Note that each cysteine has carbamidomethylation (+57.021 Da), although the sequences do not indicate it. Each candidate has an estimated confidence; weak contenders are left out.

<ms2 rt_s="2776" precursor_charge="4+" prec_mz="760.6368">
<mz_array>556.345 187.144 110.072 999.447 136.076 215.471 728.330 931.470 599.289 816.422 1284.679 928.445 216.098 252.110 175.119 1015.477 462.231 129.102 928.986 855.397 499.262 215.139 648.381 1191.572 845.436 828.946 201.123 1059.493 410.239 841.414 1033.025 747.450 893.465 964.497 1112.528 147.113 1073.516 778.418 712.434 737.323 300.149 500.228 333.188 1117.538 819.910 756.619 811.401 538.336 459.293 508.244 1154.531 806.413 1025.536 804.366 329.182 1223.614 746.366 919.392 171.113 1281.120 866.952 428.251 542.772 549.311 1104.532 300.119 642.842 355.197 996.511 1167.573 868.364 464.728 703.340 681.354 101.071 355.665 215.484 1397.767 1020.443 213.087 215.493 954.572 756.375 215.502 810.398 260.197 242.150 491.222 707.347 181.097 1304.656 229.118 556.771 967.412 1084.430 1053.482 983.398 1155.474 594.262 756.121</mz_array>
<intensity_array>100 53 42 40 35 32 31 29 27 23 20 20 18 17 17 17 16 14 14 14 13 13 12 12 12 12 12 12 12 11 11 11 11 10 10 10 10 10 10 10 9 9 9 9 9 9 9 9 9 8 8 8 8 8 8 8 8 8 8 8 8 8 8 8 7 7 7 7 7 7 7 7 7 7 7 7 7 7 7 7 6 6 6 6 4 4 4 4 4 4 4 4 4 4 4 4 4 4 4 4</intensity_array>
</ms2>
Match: VDRQPSGDSGLAAETSAISQDLEGVPPSKK
Reliability: 0.99
Mods: none
Chemical formula: C127H211N37O49
Calculated monoisotopic mass: 3038.5156 Da
Intensity explained: 32%
Backbone bonds with an ion: 15 of 29
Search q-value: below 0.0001
Protein's organism: Homo sapiens
Measured neutral mass: 3038.518 Da
Annotated peaks: 556.345 y(5); 999.447 b(10); 1284.679 y(12); 129.102 y(1)-H2O; 928.986 y(18) 2+; 855.397 b(8); 499.262 b(4); 828.946 y(16) 2+; 410.239 int(PPSK); 893.465 y(17) 2+; 964.497 y(19) 2+; 1112.528 b(11); 147.113 y(1); 778.418 y(15) 2+; 712.434 y(7); 500.228 b(10) 2+; 756.619 precursor-NH3 4+ M+1; 538.336 y(5)-H2O; 459.293 y(4); 329.182 int(ISQ); 642.842 y(12) 2+; 101.071 imm(Q); 1397.767 y(13); 954.572 y(9); 756.375 precursor-NH3 4+; 242.150 int(GLA); 491.222 b(10)-H2O 2+; 556.771 b(11) 2+
Likely interfering peptide: GAHGIIVVYDVTDQESYANVK [z=3] - 549.311 b(6); 648.381 b(7); 681.354 y(6); 747.450 b(8); 810.398 y(7); 1025.536 b(10); 1053.482 y(9); 1154.531 y(10)

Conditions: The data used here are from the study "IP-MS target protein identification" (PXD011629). Conditions of this sample: material: SDS-PAGE gel band of immunoprecipitate; treatment: immunoprecipitation with monoclonal antibody; extract: antibody pull-down, in-gel digest. The peptides result from digestion with trypsin. Fragmentation by HCD.